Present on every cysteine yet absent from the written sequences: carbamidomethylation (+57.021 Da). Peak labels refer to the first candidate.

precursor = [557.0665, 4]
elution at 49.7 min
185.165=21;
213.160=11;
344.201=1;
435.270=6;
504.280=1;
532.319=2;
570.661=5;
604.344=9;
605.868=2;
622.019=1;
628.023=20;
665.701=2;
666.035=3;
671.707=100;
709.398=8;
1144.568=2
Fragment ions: 185.165 is a2; 213.160 is b2; 344.201 is b3; 435.270 is y8^2+; 532.319 is y14^3+; 570.661 is y15^3+; 604.344 is y16^3+; 605.868 is y11^2+; 628.023 is y17^3+; 671.707 is y18^3+; 709.398 is y19^3+
Peptide: VIMATN(+0.98)RIDILDSALLRPGR 0.80; none of these 0.20

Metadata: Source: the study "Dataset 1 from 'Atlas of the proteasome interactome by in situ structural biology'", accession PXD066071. The sample is from Homo sapiens. The sample: treatment: in situ SDA crosslinking with UV; fraction: SEC fraction 7. For digestion, trypsin was used. Acquisition instrument: Orbitrap Eclipse.